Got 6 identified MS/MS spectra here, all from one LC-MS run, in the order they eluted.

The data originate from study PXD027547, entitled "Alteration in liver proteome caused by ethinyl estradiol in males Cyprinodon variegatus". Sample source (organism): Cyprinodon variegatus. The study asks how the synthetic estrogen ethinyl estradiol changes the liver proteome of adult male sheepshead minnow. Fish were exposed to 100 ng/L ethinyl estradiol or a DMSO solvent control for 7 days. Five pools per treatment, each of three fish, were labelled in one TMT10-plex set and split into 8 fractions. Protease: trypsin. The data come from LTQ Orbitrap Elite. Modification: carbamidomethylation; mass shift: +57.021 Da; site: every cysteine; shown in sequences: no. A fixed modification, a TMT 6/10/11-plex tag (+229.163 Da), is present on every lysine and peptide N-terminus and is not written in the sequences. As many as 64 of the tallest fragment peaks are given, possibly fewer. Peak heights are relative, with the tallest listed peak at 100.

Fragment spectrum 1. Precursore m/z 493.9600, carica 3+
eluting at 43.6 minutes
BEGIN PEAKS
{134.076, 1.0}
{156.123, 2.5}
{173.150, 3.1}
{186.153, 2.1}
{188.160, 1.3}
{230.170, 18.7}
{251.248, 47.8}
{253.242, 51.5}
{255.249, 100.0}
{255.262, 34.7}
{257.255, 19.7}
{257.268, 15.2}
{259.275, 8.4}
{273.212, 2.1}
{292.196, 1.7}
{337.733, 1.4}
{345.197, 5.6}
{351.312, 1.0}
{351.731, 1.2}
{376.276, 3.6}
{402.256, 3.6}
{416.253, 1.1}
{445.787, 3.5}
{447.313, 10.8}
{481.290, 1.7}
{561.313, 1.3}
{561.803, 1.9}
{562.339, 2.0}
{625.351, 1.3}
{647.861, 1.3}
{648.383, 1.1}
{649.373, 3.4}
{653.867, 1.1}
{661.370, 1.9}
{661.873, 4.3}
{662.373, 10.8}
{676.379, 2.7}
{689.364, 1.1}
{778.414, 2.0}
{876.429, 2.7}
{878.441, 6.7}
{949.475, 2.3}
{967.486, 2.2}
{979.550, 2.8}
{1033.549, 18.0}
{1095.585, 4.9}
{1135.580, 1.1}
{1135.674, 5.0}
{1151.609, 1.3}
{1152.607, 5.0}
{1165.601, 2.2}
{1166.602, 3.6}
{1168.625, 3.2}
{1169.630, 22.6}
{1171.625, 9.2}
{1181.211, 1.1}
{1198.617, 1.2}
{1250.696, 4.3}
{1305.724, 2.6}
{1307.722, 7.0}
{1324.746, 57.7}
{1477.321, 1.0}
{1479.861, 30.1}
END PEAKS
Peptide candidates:
- DKESDAK (confidence 90%)
Modifications: only the fixed ones; Cleavages seen: 6 of 6
Peak assignments: y1 376.276, y2 447.313, y3 562.339, y4 649.373, y5 778.414, y6 1135.674, b1 345.197, b2 2+ 351.731, b3 2+ 416.253, b5 1033.549, precursor 1479.861, intact tag 230.170

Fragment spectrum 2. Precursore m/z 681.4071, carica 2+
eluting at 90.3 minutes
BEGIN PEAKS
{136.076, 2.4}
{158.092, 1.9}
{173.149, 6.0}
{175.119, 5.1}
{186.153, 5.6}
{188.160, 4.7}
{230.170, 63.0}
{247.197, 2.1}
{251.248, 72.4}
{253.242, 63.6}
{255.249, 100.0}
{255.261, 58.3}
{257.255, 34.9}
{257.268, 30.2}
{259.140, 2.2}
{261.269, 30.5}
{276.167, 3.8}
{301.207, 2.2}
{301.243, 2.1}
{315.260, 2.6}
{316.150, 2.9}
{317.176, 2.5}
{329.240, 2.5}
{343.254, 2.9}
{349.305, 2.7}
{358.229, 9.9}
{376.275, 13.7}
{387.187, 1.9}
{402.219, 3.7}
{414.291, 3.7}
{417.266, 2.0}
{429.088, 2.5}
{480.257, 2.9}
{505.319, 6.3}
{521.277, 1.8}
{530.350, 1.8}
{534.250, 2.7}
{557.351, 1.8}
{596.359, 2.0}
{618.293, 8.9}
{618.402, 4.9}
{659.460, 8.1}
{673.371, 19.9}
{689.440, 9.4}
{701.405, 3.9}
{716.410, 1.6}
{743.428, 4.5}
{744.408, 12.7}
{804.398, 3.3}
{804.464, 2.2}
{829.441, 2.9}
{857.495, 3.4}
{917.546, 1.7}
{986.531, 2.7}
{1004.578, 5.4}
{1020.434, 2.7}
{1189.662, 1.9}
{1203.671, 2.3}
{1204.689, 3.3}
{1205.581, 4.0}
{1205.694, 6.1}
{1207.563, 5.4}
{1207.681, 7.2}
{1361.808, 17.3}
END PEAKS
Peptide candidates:
- QSLDAIEK (confidence 90%)
Modifications: only the fixed ones; Cleavages seen: 7 of 7
Peak assignments: y1 376.275, y2 505.319, y3 618.402, y4 689.440, y5 804.464, y6 917.546, y7 1004.578, b1 358.229, b4 673.371, b5 744.408, b6 857.495, b7 986.531, a2 417.266, a3 530.350, a5 716.410, precursor 1361.808, intact tag 230.170

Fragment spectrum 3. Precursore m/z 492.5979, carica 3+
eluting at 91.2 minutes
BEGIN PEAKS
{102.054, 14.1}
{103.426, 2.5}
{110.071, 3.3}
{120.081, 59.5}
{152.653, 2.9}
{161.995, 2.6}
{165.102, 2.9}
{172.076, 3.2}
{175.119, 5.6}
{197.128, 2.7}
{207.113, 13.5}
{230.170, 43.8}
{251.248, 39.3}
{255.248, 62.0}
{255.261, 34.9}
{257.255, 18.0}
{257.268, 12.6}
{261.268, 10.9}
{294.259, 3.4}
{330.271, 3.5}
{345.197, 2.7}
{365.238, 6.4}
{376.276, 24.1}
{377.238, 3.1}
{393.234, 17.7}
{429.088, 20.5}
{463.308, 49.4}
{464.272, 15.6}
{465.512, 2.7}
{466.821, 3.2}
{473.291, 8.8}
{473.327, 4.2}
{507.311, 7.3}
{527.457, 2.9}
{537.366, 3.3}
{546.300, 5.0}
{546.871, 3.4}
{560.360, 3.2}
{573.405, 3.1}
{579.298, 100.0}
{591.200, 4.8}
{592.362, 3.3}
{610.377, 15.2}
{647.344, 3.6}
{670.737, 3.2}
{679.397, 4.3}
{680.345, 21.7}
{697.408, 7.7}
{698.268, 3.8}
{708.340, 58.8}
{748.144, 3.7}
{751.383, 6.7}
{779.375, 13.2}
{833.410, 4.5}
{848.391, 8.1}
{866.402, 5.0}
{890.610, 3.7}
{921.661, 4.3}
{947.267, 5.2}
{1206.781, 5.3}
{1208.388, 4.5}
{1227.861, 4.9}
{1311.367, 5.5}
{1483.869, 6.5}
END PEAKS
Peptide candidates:
- YADEASFSK (confidence 99%)
Modifications: only the fixed ones; Cleavages seen: 8 of 8
Peak assignments: y1 376.276, y2 463.308, y3 610.377, y4 697.408, b1 393.234, b2 464.272, b3 579.298, b4 708.340, b5 779.375, b6 866.402, y3-H2O 592.362, y4-H2O 679.397, b6-H2O 848.391, a1 365.238, a4 680.345, a5 751.383, Imm-E 102.054, Imm-F 120.081, intact tag 230.170

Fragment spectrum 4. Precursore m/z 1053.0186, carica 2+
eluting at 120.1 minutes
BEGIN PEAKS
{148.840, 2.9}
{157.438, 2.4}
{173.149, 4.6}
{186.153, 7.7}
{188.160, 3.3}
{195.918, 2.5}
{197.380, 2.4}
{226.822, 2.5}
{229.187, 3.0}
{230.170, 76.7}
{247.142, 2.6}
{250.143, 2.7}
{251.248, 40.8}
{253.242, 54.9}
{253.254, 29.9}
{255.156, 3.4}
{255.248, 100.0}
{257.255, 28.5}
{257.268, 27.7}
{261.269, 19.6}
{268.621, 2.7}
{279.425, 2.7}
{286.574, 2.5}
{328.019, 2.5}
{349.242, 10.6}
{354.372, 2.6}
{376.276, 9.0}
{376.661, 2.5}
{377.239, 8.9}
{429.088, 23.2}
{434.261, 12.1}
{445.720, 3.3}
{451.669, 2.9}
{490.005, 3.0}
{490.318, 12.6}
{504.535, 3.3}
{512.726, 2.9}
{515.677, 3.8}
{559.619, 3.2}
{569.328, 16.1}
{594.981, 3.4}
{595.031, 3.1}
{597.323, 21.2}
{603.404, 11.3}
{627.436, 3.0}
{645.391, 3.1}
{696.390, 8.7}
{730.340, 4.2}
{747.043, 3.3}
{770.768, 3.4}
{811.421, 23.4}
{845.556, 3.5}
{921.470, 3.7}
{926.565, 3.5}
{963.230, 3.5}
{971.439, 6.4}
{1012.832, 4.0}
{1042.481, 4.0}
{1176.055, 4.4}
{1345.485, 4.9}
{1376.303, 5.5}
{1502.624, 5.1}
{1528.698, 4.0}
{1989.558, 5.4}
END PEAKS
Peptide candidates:
- FGYVDCASEEDLNK (confidence 99%)
Modifications: only the fixed ones; Cleavages seen: 10 of 13
Peak assignments: y1 376.276, y2 490.318, y3 603.404, b1 377.239, b2 434.261, b3 597.323, b4 696.390, b5 811.421, b6 971.439, b7 1042.481, b11 1502.624, a1 349.242, a3 569.328, intact tag 230.170

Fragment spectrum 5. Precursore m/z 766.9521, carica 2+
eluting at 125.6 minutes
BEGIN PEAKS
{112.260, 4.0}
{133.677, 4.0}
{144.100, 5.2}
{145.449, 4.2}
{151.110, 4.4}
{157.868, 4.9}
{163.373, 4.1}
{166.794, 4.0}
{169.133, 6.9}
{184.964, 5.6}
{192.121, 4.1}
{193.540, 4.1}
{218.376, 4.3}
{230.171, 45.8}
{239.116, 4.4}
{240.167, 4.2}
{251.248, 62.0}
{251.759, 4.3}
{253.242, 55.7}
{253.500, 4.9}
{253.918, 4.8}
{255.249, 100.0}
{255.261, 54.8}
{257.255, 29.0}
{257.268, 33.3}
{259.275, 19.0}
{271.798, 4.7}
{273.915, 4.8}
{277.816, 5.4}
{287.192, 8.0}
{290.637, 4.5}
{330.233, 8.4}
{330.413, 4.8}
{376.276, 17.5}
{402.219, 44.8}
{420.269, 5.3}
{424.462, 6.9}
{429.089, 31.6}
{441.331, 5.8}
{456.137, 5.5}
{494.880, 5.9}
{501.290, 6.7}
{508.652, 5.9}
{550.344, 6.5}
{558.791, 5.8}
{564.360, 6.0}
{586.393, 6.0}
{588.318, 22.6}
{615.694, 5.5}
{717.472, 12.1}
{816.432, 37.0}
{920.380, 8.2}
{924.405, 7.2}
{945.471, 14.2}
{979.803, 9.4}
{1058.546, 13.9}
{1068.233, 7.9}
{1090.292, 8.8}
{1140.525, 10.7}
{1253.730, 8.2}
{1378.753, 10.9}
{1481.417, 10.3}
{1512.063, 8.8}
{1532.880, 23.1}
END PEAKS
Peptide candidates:
- GDVSIDELVK (confidence 99%)
Modifications: only the fixed ones; Cleavages seen: 8 of 9
Peak assignments: y1 376.276, y4 717.472, b1 287.192, b2 402.219, b3 501.290, b4 588.318, b6 816.432, b7 945.471, b8 1058.546, intact tag 230.171

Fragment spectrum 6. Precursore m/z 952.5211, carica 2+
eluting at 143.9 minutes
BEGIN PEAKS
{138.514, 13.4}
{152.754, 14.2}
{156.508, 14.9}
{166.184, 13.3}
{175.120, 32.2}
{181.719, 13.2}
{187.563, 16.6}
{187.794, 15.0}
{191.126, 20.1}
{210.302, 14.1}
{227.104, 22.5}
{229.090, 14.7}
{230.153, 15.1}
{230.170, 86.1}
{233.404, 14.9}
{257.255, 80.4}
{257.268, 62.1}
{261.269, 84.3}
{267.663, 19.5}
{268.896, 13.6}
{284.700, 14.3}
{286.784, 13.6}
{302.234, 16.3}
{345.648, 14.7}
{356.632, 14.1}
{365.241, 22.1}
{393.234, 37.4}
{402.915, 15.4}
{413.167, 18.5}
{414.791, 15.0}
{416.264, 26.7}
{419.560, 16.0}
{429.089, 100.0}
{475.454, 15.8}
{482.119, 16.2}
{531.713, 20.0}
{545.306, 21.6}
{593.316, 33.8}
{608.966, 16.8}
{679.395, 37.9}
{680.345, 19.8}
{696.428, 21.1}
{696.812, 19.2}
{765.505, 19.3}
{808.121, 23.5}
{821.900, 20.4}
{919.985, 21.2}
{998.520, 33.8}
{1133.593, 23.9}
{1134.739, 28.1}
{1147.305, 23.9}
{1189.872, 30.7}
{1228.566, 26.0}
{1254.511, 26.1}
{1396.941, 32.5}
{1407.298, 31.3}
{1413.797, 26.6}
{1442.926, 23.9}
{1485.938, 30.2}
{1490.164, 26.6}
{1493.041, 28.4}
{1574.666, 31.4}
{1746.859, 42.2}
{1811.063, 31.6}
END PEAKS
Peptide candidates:
- YEASILGGLPEEGLAR (confidence 90%)
Modifications: only the fixed ones; Cleavages seen: 7 of 15
Peak assignments: y1 175.120, y4 416.264, y5 545.306, y10 998.520, b1 393.234, b3 593.316, b4 680.345, a1 365.241, intact tag 230.170